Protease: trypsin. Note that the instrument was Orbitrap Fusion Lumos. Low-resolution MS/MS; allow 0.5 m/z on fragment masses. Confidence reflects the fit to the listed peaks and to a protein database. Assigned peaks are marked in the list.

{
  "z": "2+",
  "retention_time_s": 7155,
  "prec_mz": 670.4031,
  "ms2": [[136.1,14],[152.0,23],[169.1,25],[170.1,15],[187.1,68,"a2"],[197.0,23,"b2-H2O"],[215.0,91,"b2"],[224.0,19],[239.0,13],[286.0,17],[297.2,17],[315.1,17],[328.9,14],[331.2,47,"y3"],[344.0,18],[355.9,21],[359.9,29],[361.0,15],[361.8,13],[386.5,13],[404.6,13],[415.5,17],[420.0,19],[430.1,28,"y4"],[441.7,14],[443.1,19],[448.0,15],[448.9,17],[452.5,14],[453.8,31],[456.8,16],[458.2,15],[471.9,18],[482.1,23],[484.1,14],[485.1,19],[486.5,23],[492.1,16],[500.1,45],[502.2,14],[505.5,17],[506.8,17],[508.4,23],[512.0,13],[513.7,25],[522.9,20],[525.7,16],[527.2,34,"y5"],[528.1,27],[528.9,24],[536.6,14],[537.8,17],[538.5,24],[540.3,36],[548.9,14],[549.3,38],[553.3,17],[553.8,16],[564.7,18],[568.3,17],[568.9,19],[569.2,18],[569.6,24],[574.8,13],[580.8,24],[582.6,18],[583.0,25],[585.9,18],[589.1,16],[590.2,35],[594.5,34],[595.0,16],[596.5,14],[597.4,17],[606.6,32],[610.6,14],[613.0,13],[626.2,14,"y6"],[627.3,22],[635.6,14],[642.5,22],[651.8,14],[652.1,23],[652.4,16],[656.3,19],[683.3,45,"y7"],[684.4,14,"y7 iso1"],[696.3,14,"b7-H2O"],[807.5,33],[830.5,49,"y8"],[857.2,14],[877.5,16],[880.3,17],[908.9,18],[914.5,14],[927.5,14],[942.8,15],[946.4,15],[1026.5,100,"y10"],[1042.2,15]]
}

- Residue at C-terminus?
  The residue is lysine (K).

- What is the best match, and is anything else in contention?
  #1 TIVPVFGVPVPSK (99%)

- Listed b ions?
  b2.